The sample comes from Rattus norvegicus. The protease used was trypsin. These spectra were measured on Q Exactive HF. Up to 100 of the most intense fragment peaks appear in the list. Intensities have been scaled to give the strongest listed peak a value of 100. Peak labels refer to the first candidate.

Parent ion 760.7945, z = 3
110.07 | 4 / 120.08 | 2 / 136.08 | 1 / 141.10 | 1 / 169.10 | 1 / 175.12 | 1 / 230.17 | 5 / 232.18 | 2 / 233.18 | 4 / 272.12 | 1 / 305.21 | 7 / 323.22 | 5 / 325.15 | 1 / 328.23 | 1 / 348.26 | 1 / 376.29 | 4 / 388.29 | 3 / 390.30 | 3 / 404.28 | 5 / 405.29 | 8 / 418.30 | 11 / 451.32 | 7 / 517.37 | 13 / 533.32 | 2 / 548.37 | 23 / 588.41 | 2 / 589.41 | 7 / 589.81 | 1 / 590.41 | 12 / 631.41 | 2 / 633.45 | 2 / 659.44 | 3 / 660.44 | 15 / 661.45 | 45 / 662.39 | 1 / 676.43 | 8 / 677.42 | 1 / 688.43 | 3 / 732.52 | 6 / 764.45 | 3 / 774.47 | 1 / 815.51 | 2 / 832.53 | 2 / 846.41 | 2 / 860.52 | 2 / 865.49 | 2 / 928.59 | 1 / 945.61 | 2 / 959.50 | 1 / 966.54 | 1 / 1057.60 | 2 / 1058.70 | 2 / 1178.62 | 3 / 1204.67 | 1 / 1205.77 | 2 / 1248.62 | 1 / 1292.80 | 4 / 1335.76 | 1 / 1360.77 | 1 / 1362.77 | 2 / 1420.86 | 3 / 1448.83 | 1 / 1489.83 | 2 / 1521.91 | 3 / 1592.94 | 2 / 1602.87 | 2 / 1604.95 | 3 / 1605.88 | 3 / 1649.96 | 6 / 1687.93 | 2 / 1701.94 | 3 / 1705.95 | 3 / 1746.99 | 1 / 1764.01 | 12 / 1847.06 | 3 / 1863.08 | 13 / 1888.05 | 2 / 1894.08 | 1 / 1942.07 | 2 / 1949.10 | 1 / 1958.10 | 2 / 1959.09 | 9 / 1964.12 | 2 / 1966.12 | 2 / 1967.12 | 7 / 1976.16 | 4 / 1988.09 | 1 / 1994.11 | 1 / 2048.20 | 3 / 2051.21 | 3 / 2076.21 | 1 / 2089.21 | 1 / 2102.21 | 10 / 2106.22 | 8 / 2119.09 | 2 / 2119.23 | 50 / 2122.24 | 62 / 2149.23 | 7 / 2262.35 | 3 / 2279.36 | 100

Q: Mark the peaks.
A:
* 451.32 = y1 +K(tmtpro)
* 676.43 = y3 +PQ
* 832.53 = y4 +R
* 945.61 = y5 +I
* 1058.70 = y6 +I
* 1205.77 = y7 +F
* 1292.80 = y8 +S
* 1420.86 = y9 +Q
* 1521.91 = y10 +T
* 1592.94 = y11 +A
* 1649.96 = y12 +G
* 1764.01 = y13 +N
* 1863.08 = y14 +V
* 418.30 = b1 +(tmtpro)-L
* 517.37 = b2 +V
* 631.41 = b3 +N
* 688.43 = b4 +G
* 860.52 = b6 +AT
* 1335.76 = b10
* 1448.83 = b11 +I
* 1604.95 = b12 +R
* 815.51 = y4-17
* 928.59 = y5-17
* 1746.99 = y13-17
* 1057.60 = b8-18
* 1204.67 = b9-18
* 390.30 = a1
* 120.08 = immonium F
* 305.21 = whole tag

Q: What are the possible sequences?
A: (tmtpro)-LVNGATQSFIIRPQK(tmtpro)
Probability: 95%
Other candidates: none